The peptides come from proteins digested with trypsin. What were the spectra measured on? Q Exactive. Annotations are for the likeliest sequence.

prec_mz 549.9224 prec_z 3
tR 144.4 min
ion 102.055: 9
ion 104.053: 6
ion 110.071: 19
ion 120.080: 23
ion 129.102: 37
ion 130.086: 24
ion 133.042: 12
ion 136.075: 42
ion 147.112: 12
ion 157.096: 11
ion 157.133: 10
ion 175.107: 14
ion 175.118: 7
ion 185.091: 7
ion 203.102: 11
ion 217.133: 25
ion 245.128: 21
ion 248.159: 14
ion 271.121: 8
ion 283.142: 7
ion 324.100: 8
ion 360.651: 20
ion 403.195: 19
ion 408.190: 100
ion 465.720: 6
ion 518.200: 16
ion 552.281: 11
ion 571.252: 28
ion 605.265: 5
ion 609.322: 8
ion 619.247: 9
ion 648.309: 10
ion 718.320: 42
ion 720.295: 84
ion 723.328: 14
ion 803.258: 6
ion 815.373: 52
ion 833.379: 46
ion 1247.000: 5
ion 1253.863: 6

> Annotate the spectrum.
y1 +K 147.112; y2 +T 248.159; y3 +C(cam) 408.190; y4 +Y 571.252; y5 +F 718.320; y6 +P 815.373; y11 2+ 723.328; b2 +TT 203.102; b5 +MRD 605.265; b6 +D 720.295; b6 2+ 360.651; b7 +L 833.379; b8 2+ +P 465.720; y1-H2O 129.102; y1-NH3 130.086; b2-H2O 185.091; a2 175.107; int. PF-CO 217.133; int. PF 245.128; int. YC(cam) 324.100; int. MRDD 518.200; Imm-M 104.053; Imm-F 120.080; Imm-C(cam) 133.042; Imm-Y 136.075

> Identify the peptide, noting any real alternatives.
TTMRDDLPFYC(cam)TK (confident, 99%)

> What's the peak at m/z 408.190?
The ion y3 accounts for m/z 408.190: the last 3 residues (CTK), charge 1+.

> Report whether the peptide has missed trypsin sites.
Number missed: 1, directly after R4.

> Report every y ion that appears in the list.
y1, y2, y3, y4, y5, y6 and y11.